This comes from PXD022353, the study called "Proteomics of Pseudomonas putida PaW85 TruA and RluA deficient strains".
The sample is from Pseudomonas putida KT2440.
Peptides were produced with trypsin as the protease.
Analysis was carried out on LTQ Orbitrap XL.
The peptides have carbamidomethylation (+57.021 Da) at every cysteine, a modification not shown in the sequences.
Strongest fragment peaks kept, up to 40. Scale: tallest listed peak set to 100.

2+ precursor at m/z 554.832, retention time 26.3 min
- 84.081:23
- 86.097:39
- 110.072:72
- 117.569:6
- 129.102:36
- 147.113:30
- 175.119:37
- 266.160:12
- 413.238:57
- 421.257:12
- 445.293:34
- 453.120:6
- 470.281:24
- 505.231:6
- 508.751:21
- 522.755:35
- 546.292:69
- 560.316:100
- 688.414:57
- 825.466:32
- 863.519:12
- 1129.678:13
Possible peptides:
#1 GIIHKN(deam)KAAR, 0.98
Molecular formula: C48H85N17O13; Calculated monoisotopic mass: 1107.6513 Da; Backbone bonds with an ion: 6 of 9; Protein match: Small ribosomal subunit protein bS20 (rpsT, Q88Q95); Location: 65-74; Precursor neutral mass: 1107.649 Da; Order not fixed by the main ion series: G1-I3, K7-A8
Annotated peaks:
y1 +R: 175.119
y4 +KAA: 445.293
y5 +N(deam): 560.316
y6 +K: 688.414
y7 +H: 825.466
y7(2+): 413.238
b4: 421.257
b8: 863.519
HK internal: 266.160
immonium K-17: 84.081
immonium L/I: 86.097
immonium H: 110.072